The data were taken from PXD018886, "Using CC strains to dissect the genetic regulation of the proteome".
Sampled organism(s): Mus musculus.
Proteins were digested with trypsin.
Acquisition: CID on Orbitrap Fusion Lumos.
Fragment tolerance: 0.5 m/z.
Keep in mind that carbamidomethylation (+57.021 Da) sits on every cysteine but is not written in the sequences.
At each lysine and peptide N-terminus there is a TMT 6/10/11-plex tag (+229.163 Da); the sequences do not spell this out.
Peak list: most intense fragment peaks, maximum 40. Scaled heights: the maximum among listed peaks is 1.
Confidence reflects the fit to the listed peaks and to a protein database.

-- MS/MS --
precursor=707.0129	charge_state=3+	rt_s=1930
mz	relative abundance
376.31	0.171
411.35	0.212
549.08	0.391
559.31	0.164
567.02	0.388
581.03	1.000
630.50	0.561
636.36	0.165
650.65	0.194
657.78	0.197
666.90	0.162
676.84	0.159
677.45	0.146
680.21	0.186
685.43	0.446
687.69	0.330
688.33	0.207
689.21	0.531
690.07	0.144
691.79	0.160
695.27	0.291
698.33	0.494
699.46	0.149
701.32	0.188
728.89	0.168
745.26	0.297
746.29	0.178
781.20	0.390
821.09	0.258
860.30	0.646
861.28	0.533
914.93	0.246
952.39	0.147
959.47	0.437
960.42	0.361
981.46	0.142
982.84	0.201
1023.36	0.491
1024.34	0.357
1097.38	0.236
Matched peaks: y5 at 559.31 | y6 at 688.33 | y7 at 745.26 | y8 at 860.30 | y9 at 959.47 | y10^2+ at 549.08 | b6 at 952.39 | b7 at 1023.36 | b8^2+ at 581.03 | b9^2+ at 630.50 | b10^2+ at 687.69 | b12^2+ at 781.20 | y7 M+1 at 746.29 | b7 M+1 at 1024.34
Peptide candidates:
* TAMQCMAHVDGELATVR (confidence 99%)
PTMs: only the fixed ones
Calculated mass: 2118.0223 Da
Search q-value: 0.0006
Source protein: 2-Hydroxyacid oxidase 1 (Hao1, Q9WU19)
Precursor neutral mass: 2118.017 Da
Peptide ends: one end was not made by the enzyme
Order not shown by the fragments: T1-M6, L13-R17